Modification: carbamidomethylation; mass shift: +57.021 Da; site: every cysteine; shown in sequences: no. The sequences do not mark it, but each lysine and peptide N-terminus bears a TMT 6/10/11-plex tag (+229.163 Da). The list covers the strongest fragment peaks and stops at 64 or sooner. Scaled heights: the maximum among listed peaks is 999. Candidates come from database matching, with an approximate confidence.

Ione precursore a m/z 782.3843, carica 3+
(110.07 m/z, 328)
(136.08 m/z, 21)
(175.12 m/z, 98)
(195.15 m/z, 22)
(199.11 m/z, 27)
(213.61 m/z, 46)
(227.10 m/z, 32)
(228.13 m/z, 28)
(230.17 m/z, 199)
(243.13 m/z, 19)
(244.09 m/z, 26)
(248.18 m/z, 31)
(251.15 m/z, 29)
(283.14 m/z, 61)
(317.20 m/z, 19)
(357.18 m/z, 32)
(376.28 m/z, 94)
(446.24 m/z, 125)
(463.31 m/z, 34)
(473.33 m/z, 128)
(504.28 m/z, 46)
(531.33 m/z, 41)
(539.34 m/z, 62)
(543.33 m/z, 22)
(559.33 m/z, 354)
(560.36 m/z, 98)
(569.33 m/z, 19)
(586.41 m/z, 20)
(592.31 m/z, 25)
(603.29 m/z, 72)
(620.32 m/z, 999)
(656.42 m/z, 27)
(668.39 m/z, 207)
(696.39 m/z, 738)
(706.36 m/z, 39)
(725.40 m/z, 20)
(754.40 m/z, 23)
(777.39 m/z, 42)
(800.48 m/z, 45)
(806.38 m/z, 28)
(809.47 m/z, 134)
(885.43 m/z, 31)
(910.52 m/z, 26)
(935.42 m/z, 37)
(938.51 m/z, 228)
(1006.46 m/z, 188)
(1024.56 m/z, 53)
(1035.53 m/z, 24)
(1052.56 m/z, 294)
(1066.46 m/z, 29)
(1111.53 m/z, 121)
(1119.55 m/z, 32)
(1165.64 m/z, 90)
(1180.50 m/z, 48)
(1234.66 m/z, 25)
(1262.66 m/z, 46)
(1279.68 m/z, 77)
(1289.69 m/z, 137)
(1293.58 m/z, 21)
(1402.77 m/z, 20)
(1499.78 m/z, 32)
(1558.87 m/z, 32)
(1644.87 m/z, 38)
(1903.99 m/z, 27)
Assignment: SELHIENLNMEADPGQYR - 99%
Modified residues: only the fixed ones
Chemical formula: C97[13C]4H158N27[15N]O34S
Calculated monoisotopic mass: 2344.1320 Da
Precursor mass error: -0.4 ppm
Explained intensity: 77%
Backbone bonds with an ion: 13 of 17
Protein: Basigin (BSG, P35613)
Protein positions: 283-300
Species: Homo sapiens
Observed mass: 2344.131 Da
Ions assigned:
(110.07 m/z, 328) = imm H
(136.08 m/z, 21) = imm Y
(175.12 m/z, 98) = y1
(195.15 m/z, 22) = unknown
(199.11 m/z, 27) = unknown
(213.61 m/z, 46) = unknown
(227.10 m/z, 32) = unknown
(228.13 m/z, 28) = int NL
(230.17 m/z, 199) = intact tag
(243.13 m/z, 19) = int EL
(244.09 m/z, 26) = int EN
(248.18 m/z, 31) = unknown
(251.15 m/z, 29) = int LH
(283.14 m/z, 61) = int PGQ
(317.20 m/z, 19) = b1
(357.18 m/z, 32) = int IEN
(376.28 m/z, 94) = unknown
(446.24 m/z, 125) = b2
(463.31 m/z, 34) = unknown
(473.33 m/z, 128) = unknown
(504.28 m/z, 46) = unknown
(531.33 m/z, 41) = a3
(539.34 m/z, 62) = unknown
(543.33 m/z, 22) = unknown
(559.33 m/z, 354) = b3
(560.36 m/z, 98) = unknown
(569.33 m/z, 19) = unknown
(586.41 m/z, 20) = unknown
(592.31 m/z, 25) = unknown
(603.29 m/z, 72) = y5-NH3
(620.32 m/z, 999) = y5
(656.42 m/z, 27) = unknown
(668.39 m/z, 207) = a4
(696.39 m/z, 738) = b4
(706.36 m/z, 39) = unknown
(725.40 m/z, 20) = unknown
(754.40 m/z, 23) = unknown
(777.39 m/z, 42) = unknown
(800.48 m/z, 45) = unknown
(806.38 m/z, 28) = y7
(809.47 m/z, 134) = b5
(885.43 m/z, 31) = unknown
(910.52 m/z, 26) = a6
(935.42 m/z, 37) = y8
(938.51 m/z, 228) = b6
(1006.46 m/z, 188) = y17-NH3^2
(1024.56 m/z, 53) = a7
(1035.53 m/z, 24) = b7-NH3
(1052.56 m/z, 294) = b7
(1066.46 m/z, 29) = y9
(1111.53 m/z, 121) = unknown
(1119.55 m/z, 32) = unknown
(1165.64 m/z, 90) = b8
(1180.50 m/z, 48) = y10
(1234.66 m/z, 25) = unknown
(1262.66 m/z, 46) = b9-NH3
(1279.68 m/z, 77) = b9
(1289.69 m/z, 137) = unknown
(1293.58 m/z, 21) = y11
(1402.77 m/z, 20) = unknown
(1499.78 m/z, 32) = unknown
(1558.87 m/z, 32) = unknown
(1644.87 m/z, 38) = unknown
(1903.99 m/z, 27) = unknown

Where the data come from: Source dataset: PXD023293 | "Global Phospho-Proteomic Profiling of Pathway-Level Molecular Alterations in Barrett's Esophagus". Material from Homo sapiens was analysed. Sample conditions: material: esophageal biopsy; multiplexed: Barrett's esophagus, paired adjacent normal and non-Barrett's control biopsies. The protease here was trypsin. MS instrument: Q Exactive HF-X. The software merged each recognised isotope cluster into one peak at charge 1.